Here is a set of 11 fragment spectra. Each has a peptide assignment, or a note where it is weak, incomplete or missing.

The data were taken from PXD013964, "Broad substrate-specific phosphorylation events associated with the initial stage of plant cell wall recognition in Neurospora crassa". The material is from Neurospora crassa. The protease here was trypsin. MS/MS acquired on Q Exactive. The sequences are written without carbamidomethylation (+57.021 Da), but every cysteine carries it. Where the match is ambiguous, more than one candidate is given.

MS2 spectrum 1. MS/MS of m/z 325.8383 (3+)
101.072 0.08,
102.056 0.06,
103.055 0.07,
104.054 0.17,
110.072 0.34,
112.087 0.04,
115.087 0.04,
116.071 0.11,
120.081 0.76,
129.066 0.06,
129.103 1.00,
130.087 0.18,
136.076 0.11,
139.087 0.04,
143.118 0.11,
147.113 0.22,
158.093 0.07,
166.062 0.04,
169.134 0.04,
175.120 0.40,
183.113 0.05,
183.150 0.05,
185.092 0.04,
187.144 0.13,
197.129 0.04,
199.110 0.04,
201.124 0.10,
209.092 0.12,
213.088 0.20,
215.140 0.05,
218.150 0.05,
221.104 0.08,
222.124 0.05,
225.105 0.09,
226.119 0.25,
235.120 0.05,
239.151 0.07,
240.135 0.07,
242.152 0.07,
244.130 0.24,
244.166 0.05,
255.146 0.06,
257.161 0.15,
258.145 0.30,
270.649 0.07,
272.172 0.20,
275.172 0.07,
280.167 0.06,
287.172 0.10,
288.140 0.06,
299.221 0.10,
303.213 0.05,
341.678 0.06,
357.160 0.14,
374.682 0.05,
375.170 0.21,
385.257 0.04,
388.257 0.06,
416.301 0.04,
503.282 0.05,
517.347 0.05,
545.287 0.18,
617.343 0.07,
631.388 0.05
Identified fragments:
101.072  imm Q
104.054  imm M
129.103  y1-H2O
130.087  y1-NH3
147.113  y1
226.119  b2-H2O
244.130  b2
257.161  y2-H2O
258.145  y2-NH3
275.172  y2
357.160  b3-H2O
375.170  b3
388.257  y3
503.282  y4
Likeliest peptide: DKMPDIQK as its M+1 isotope
Reliability: 99%
Backbone bonds with an ion: 6 of 7
Source protein: Prefoldin subunit 3 (NCU02264, V5IMP3)
Order taken from the database: D1-K2

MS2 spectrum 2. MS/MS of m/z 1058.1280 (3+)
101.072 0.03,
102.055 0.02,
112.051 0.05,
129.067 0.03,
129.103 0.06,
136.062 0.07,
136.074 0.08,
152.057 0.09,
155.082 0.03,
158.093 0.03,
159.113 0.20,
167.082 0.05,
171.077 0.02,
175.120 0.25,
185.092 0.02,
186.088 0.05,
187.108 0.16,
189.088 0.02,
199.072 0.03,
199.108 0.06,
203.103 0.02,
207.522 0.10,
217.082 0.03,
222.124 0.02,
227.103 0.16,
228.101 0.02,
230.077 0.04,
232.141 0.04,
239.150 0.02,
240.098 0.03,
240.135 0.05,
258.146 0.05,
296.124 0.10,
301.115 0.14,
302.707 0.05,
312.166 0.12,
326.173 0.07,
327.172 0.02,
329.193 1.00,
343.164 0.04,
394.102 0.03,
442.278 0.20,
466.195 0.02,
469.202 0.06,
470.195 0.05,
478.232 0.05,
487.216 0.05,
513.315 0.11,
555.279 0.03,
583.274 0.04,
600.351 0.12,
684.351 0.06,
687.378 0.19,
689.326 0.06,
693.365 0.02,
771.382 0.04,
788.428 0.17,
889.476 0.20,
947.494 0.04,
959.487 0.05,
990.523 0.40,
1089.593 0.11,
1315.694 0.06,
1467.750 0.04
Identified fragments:
102.055  imm E
136.074  imm Y
155.082  internal PG
158.093  y1-NH3
159.113  a2
171.077  internal ST-H2O
175.120  y1
185.092  internal TT-H2O
186.088  internal AN
187.108  b2
189.088  internal ST
199.108  internal PE-CO
203.103  internal TT
227.103  internal PE
230.077  internal ND
232.141  y2
240.135  b3-H2O
258.146  b3
301.115  internal AND
312.166  y3-NH3
326.173  internal PEV
329.193  y3
343.164  internal NDL
394.102  internal S[Phospho]PE
442.278  y4
469.202  b5-H2O
487.216  b5
513.315  y5
583.274  b6-NH3
600.351  y6
687.378  y7
788.428  y8
889.476  y9
990.523  y10
1089.593  y11
1315.694  y13
Likeliest peptide: SVANDLNGNDAVS[Phospho]YSTS[Phospho]PEVTTTSSALPGR as its M+2 isotope
Reliability: 35%
Runners-up: SVANDLNGNDAVSYS[Phospho]TS[Phospho]PEVTTTSSALPGR as its M+2 isotope (25%); SVANDLNGNDAVSYST[Phospho]S[Phospho]PEVTTTSSALPGR as its M+2 isotope (15%); SVANDLNGNDAVSY[Phospho]STS[Phospho]PEVTTTSSALPGR as its M+2 isotope (5%)
Same sequence; the site is what is uncertain.

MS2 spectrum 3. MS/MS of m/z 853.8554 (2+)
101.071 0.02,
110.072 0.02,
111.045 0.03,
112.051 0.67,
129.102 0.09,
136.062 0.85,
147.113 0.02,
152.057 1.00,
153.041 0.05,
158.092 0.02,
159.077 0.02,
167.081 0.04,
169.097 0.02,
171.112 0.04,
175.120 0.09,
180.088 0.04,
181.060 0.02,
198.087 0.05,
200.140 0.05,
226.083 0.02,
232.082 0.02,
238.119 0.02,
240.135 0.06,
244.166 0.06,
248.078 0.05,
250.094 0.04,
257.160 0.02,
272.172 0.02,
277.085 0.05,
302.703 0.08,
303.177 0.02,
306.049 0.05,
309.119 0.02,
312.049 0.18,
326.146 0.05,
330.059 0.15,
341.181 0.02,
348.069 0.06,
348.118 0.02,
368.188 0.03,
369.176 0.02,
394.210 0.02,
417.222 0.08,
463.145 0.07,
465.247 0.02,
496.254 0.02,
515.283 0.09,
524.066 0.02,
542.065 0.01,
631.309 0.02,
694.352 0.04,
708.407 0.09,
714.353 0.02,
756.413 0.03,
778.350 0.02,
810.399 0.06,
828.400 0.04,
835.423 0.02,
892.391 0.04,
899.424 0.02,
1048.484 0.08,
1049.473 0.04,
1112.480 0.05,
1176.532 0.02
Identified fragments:
101.071  imm Q
158.092  y1-NH3
171.112  b2
175.120  y1
240.135  b3-H3PO4
303.177  y2
368.188  b4-H3PO4
417.222  y3
496.254  b5-H3PO4
631.309  y5
714.353  y6-CH4SO
778.350  y6
828.400  y7-CH4SO
892.391  y7
1048.484  y9-CH4SO
1112.480  y9
1176.532  y10-CH4SO
Likeliest peptide: VAS[Phospho]QQGYNM[Oxidation]DVNQR as its M+1 isotope
Reliability: 90%
Backbone bonds with an ion: 8 of 13
Source protein: Rho guanyl nucleotide exchange factor (rgf3, V5IQ08)
Order taken from the database: V1-A2, S3-Q5, G6-Y7, D10-V11

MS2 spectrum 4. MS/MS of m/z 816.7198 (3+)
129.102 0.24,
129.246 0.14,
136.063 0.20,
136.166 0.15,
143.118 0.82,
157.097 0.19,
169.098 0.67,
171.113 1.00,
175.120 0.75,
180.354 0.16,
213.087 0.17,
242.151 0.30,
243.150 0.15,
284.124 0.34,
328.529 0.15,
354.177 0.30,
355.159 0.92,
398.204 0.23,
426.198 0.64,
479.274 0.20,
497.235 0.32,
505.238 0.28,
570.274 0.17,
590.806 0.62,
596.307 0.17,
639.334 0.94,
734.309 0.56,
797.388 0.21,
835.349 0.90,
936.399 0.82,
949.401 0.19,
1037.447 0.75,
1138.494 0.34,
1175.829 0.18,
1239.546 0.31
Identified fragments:
143.118  a2
169.098  internal AP
171.113  b2
175.120  y1
213.087  internal PD
242.151  b3
284.124  internal APD
354.177  internal PAGQ
355.159  internal APDA
426.198  internal PDAAA
505.238  y4
596.307  b7
734.309  y6
835.349  y7
936.399  y8
1037.447  y9
1138.494  y10
1239.546  y11
Likeliest peptide: AVAPDAAAPAGQSTTTTTTNDNSER as its M+1 isotope
Reliability: 90%
Backbone bonds with an ion: 11 of 24
Source protein: dihydroxy-acid dehydratase (NCU05683, Q7SBQ5)
Order taken from the database: A1-V2, P4-A7, A8-T14, N20-D21, N22-E24

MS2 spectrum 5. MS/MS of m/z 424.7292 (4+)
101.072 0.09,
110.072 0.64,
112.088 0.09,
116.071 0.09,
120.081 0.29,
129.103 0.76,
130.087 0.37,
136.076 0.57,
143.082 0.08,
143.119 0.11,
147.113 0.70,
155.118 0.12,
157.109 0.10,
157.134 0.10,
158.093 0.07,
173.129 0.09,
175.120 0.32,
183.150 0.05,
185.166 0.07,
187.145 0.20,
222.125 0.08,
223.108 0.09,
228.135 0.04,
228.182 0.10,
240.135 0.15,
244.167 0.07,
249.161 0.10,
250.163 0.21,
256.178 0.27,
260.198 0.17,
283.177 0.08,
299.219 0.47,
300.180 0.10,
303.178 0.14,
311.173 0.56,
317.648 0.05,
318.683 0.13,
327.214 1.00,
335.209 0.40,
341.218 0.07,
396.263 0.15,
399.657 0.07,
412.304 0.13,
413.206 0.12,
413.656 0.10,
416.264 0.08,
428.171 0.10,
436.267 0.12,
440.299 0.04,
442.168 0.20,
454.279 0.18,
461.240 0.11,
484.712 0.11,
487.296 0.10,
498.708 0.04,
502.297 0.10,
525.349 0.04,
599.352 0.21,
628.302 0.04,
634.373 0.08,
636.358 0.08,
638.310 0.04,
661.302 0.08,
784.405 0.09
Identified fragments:
110.072  imm H
112.088  imm R-NH3
120.081  b2-NH3²⁺
129.103  y1-H2O
130.087  y1-NH3
136.076  imm Y
147.113  y1
187.145  y3²⁺
228.135  internal IGG
228.182  a2
249.161  b5²⁺
256.178  b2
260.198  y2
299.219  a3
327.214  b3
341.218  internal VAIG
412.304  a4
440.299  b4
461.240  y8²⁺
628.302  y12²⁺
784.405  y7
Likeliest peptide: RVAIGGGYHGCHGILK as its M+1 isotope
Reliability: 99%
Backbone bonds with an ion: 9 of 15
Source protein: Cystathionine beta-lyase (NCU00522, Q7SCL5)
Order taken from the database: R1-V2, G6-Y8, G10-G13

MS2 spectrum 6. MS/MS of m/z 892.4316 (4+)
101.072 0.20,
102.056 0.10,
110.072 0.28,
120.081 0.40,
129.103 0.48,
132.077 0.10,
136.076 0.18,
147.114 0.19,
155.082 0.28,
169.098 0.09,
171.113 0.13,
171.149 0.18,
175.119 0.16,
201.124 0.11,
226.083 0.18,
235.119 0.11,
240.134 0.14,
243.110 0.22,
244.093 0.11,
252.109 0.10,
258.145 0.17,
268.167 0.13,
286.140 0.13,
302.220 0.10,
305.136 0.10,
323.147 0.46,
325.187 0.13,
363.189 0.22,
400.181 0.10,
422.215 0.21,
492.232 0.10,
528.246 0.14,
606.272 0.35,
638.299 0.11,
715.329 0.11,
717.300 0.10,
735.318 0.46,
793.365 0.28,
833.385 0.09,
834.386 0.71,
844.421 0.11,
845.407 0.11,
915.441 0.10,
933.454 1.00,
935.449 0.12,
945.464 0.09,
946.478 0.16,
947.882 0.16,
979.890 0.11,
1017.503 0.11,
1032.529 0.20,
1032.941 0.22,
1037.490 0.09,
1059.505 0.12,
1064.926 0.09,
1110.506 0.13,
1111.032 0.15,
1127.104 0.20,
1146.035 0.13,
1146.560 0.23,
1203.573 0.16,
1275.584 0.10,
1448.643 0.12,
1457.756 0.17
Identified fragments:
101.072  imm Q
102.056  imm E
110.072  imm H
120.081  imm F
129.103  y1-H2O
147.114  y1
171.113  internal GI
226.083  internal EN-H2O
235.119  internal PH
243.110  internal NQ
244.093  internal EN
252.109  internal HN
258.145  a3
286.140  b3
363.189  y3
400.181  b4
492.232  y4
528.246  b5
606.272  y5
638.299  b12²⁺
715.329  b14-H2O²⁺
717.300  y6-H2O
735.318  y6
833.385  b8
834.386  y7
845.407  b23³⁺
915.441  y8-H2O
933.454  y8
935.449  y25³⁺
946.478  b9
1017.503  b10
1032.529  y9
1037.490  b19²⁺
1111.032  b20²⁺
1146.035  y20²⁺
1146.560  b11
1203.573  b22²⁺
1275.584  b12
Likeliest peptide: DGINQPHALAEEATFIN[Deamidated]HNFANQVVVENESEK as its M+1 isotope
Reliability: 40%
Runners-up: DGINQPHALAEEATFINHN[Deamidated]FANQVVVENESEK as its M+1 isotope (30%); DGINQPHALAEEATFINHNFANQVVVENESEK as its M+2 isotope (20%)
Either deamidation, or the instrument picked a heavier isotope.
Source protein: Eukaryotic translation initiation factor 3 subunit D (NCU07380, Q7S2I2)

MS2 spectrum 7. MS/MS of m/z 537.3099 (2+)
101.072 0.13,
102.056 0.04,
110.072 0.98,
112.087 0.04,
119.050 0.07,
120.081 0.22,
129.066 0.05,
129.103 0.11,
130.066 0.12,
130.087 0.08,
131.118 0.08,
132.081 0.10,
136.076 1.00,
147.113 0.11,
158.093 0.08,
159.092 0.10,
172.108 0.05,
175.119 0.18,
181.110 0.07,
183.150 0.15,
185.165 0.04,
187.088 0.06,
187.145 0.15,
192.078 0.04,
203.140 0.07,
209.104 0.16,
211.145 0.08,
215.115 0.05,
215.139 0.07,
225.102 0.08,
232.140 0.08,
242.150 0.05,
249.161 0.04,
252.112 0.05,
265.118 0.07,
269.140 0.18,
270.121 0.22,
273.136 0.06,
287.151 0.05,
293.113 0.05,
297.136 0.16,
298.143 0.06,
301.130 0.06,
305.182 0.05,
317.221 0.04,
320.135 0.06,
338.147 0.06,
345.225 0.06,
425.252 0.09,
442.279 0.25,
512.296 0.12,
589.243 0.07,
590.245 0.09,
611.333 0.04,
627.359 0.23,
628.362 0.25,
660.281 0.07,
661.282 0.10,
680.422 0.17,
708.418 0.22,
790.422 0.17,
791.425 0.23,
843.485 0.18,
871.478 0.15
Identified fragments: none
Likeliest peptide: no peptide assigned

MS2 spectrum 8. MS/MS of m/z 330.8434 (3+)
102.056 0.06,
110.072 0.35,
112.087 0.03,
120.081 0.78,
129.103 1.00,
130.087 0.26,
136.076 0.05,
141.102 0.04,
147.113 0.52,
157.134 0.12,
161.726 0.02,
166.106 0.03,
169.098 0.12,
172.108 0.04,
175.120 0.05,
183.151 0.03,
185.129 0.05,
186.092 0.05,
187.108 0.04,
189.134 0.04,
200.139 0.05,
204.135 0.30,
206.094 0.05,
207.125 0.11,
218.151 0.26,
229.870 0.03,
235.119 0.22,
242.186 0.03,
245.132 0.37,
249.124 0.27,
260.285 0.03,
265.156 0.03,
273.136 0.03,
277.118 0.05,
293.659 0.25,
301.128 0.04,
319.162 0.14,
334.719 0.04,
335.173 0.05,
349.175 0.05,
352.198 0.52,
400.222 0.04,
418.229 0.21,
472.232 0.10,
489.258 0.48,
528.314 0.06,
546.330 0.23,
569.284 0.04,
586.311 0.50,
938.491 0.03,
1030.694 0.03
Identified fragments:
102.056  imm E
110.072  imm H
120.081  imm F
136.076  imm Y
172.108  y1-NH3
189.134  y1
207.125  internal PH-CO
235.119  internal PH
245.132  y3²⁺
249.124  internal FE-CO
273.136  internal HY-CO
277.118  internal FE
293.659  y4²⁺
301.128  internal HY
335.173  y2-NH3
349.175  y5-H2O²⁺
352.198  y2
472.232  y3-NH3
489.258  y3
569.284  y4-NH3
586.311  y4
Likeliest peptide: KFEPHYR[Methyl]
Reliability: 90%
Backbone bonds with an ion: 4 of 6
Source protein: 40S ribosomal protein S24 (NCU07182, Q1K5V9)
Order taken from the database: K1-E3

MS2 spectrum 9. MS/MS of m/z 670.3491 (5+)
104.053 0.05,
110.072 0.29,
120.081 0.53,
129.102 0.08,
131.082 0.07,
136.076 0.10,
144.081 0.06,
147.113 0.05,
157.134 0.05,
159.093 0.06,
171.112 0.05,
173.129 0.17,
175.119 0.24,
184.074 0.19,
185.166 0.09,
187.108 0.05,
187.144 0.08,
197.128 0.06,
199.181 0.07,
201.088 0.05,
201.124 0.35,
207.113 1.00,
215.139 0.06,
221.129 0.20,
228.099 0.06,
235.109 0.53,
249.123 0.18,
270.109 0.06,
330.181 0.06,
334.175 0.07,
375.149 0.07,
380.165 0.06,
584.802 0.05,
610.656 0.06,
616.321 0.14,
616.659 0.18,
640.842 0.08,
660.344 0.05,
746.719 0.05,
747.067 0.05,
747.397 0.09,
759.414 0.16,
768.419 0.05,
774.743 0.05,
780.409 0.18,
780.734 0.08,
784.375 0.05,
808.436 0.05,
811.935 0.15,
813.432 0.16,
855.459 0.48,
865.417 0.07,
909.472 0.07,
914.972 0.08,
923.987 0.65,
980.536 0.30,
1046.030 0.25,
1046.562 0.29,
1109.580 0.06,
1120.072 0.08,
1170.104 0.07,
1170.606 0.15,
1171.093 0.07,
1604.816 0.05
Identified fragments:
104.053  imm M
110.072  imm H
120.081  imm F
173.129  internal SL-CO
175.119  y1
187.108  internal VS
201.088  internal AE
201.124  internal SL
207.113  a2
221.129  internal TF-CO
235.109  b2
249.123  internal TF
334.175  b3
375.149  internal SSAE
380.165  internal TFM
616.321  y16³⁺
616.659  y16³⁺ 13C
640.842  y10²⁺
746.719  y19³⁺
759.414  y13-H2O²⁺
768.419  y13²⁺
780.409  y20³⁺
811.935  y14²⁺
813.432  y21³⁺
855.459  y15²⁺
914.972  y16-H2O²⁺
923.987  y16²⁺
980.536  y17²⁺
1046.030  y18²⁺
1170.104  y20²⁺
1170.606  y20²⁺ 13C
Likeliest peptide: SFVSSAESLVTFMLHSSAAILNQETHNLRR as its M+2 isotope
Reliability: 90%
Backbone bonds with an ion: 13 of 29
Source protein: Nucleoporin NUP188 (NCU00199, Q7RXM6)
Order taken from the database: S1-F2, S4-L9, A18-I20, L21-R29

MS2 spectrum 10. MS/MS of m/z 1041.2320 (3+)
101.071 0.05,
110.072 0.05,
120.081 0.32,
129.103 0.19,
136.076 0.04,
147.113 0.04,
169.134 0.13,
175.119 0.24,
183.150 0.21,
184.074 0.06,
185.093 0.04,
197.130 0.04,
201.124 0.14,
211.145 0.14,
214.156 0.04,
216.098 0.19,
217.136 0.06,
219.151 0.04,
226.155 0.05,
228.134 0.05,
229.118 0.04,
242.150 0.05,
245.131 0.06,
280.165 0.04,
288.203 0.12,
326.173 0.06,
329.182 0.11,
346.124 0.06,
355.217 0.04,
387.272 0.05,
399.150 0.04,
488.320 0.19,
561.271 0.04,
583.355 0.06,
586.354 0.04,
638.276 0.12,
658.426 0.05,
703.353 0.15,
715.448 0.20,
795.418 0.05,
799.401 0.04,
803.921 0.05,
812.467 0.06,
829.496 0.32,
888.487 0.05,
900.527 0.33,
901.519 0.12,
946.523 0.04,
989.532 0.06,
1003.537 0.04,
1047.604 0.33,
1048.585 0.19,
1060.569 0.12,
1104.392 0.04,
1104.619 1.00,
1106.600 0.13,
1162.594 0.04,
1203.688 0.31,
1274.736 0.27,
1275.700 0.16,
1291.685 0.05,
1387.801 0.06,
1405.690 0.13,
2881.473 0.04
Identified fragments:
101.071  imm Q
120.081  imm F
175.119  y1
183.150  internal PI-CO
201.124  internal IS
211.145  internal PI
214.156  internal QL-CO
216.098  internal SQ
226.155  b2
228.134  internal AVG
229.118  internal DL
242.150  internal QL
245.131  internal PF
288.203  y2
329.182  internal LSQ
346.124  internal TED
355.217  b3-H2O
387.272  y3
488.320  y4
583.355  b5
658.426  y6
703.353  b13²⁺
715.448  y7
812.467  y8-NH3
829.496  y8
888.487  b8
900.527  y9
989.532  b9
1047.604  y10
1060.569  b10
1104.619  y11
1203.688  y12
1274.736  y13
1387.801  y14
1405.690  b13
Likeliest peptide: KPFPISAFTATEDLSQLAVGFANGAVTVIR as its M+1 isotope
Reliability: 98%
Backbone bonds with an ion: 19 of 29
Source protein: E3 ubiquitin-protein ligase PEP5 (NCU05422, Q7SC32)
Order taken from the database: K1-P2, F3-I5, S6-F8, T11-D13, L14-Q16, A25-V26

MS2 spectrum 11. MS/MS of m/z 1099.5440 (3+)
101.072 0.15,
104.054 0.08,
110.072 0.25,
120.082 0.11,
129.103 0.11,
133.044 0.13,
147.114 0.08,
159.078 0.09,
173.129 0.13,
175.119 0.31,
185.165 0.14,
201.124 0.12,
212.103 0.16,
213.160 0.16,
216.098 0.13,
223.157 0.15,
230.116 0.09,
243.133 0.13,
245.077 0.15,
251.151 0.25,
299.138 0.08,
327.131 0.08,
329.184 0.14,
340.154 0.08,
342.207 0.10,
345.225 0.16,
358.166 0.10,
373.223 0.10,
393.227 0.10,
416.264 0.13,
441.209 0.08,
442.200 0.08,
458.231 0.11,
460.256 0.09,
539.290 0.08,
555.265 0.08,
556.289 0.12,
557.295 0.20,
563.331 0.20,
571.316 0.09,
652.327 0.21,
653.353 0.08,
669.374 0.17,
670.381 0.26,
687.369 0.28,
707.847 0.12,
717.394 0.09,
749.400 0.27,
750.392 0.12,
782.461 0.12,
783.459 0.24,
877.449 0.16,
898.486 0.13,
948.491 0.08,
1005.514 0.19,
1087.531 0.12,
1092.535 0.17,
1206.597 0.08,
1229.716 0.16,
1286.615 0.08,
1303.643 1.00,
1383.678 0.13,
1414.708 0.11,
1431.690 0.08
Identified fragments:
101.072  imm Q
104.054  imm M
120.082  imm F
133.044  imm C(cam)
159.078  internal TG
173.129  internal SL-CO
175.119  y1
185.165  a2
201.124  internal SL
212.103  internal PN
213.160  b2
216.098  internal SQ
243.133  internal LE
299.138  internal PNS
329.184  internal SQL
342.207  b3
345.225  y3
416.264  y4
539.290  b5-H2O
557.295  b5
563.331  y5
652.327  y13²⁺
653.353  b6-NH3
670.381  b6
707.847  y14-NH3²⁺
749.400  y7
783.459  b7
877.449  y8
898.486  b8
948.491  y9
1005.514  y10
1092.535  y11
1206.597  y12
1286.615  y13-NH3
1303.643  y13
1431.690  b13
Likeliest peptide: VLESQLIDITGM[Oxidation]DACSLQPNSGAQGEFAGLR as its M+3 isotope
Reliability: 98%
Backbone bonds with an ion: 18 of 30
Source protein: Glycine cleavage system P protein (NCU02475, Q7SG89)
Order taken from the database: V1-L2, S4-Q5, I9-D13, A14-Q18, G25-E26, G29-L30